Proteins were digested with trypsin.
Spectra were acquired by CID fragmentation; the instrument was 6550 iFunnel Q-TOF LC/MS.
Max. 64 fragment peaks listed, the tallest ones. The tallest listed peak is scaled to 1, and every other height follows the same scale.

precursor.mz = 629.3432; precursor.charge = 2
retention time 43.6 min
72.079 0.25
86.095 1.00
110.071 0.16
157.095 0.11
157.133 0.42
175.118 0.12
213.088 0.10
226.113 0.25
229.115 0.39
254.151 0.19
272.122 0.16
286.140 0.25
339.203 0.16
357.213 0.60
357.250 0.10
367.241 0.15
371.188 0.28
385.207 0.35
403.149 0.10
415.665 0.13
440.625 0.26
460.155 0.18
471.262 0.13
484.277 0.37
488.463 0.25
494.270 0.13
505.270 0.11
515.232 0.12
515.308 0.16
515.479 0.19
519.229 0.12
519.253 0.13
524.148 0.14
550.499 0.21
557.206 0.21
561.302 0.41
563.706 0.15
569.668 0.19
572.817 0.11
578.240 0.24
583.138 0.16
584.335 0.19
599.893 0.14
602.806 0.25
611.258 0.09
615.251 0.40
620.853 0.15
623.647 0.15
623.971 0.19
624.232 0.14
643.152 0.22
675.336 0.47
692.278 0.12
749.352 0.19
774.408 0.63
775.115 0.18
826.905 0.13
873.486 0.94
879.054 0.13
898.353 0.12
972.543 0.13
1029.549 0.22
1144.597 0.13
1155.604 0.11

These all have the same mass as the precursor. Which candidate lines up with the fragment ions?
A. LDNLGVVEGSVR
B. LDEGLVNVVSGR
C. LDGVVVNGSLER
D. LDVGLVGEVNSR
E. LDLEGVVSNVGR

Answer: C (LDGVVVNGSLER). Matched b and y fragment ions: 4 for A, 4 for B, 12 for C, 6 for D and 4 for E.

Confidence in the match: 99%
Assignments: [(86.095, "L/I immonium"), (873.486, "y8"), (774.408, "y7"), (357.213, "a4"), (675.336, "y6"), (561.302, "y5"), (229.115, "b2"), (484.277, "b5"), (385.207, "b4"), (371.188, "internal-DGVV"), (286.140, "b3"), (72.079, "V immonium"), (1029.549, "y10"), (272.122, "internal-DGV"), (1144.597, "y11"), (972.543, "y9"), (175.118, "y1")]